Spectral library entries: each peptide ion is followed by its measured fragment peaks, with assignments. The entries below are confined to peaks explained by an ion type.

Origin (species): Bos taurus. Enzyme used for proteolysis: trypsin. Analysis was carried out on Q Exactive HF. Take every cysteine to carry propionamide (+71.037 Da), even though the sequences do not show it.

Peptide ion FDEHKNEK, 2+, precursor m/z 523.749
    {84.081, 431} = imm. K-NH3
    {101.107, 69} = imm. K
    {102.055, 73} = imm. E
    {110.071, 244} = imm. H
    {120.081, 999} = imm. F
    {129.102, 706} = y_1-H2O
    {130.087, 243} = y_1-NH3
    {147.113, 410} = y_1
    {235.107, 281} = a_2
    {249.099, 144} = internal EH-H2O
    {258.144, 114} = y_2-H2O
    {263.103, 411} = b_2
    {266.161, 112} = internal HK
    {267.107, 97} = internal EH
    {276.154, 59} = y_2
    {328.179, 204} = y_5²⁺
    {383.696, 607} = y_6-H2O²⁺
    {390.198, 321} = y_3
    {392.144, 75} = b_3
    {392.699, 447} = y_6²⁺
    {441.207, 74} = y_7-H2O²⁺
    {441.700, 89} = y_7-NH3²⁺
    {450.214, 567} = y_7²⁺
    {500.283, 60} = y_4-H2O
    {501.205, 107} = a_4
    {509.245, 58} = internal EHKN
    {514.744, 377} = prec-H2O²⁺
    {515.237, 402} = prec-NH3²⁺
    {518.296, 214} = y_4
    {529.199, 63} = b_4
    {637.338, 83} = y_5-H2O
    {655.350, 279} = y_5
    {657.298, 114} = b_5
    {766.383, 65} = y_6-H2O
    {784.388, 140} = y_6
    {899.419, 123} = y_7
    {900.389, 157} = b_7
How sure: very strong

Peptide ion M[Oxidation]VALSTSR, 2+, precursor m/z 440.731
    {72.081, 187} = imm. V
    {74.061, 353} = imm. T
    {86.097, 999} = imm. L/I
    {175.119, 261} = y_1
    {219.116, 592} = a_2
    {247.111, 95} = b_2
    {254.150, 137} = b_3-CH4SO
    {318.147, 188} = b_3
    {363.199, 122} = y_3
    {408.731, 104} = prec-CH4SO²⁺
    {432.217, 89} = prec-NH3²⁺
    {450.229, 201} = y_4
    {563.312, 257} = y_5
    {634.355, 514} = y_6
How sure: very strong

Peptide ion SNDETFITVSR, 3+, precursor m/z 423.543
    {102.055, 42} = imm. E
    {120.081, 630} = imm. F
    {158.093, 49} = y_1-NH3
    {175.119, 234} = y_1
    {202.082, 59} = b_2
    {245.125, 133} = y_2-NH3
    {262.151, 235} = y_2
    {317.109, 66} = b_3
    {328.114, 55} = internal DET-H2O
    {346.125, 62} = internal DET
    {361.220, 288} = y_3
    {444.254, 32} = y_4-H2O
    {462.267, 999} = y_4
    {529.190, 53} = b_5-H2O
    {547.202, 57} = b_5
    {557.340, 43} = y_5-H2O
    {575.351, 210} = y_5
    {676.255, 64} = b_6-H2O
    {694.267, 42} = b_6
    {704.413, 33} = y_6-H2O
How sure: very strong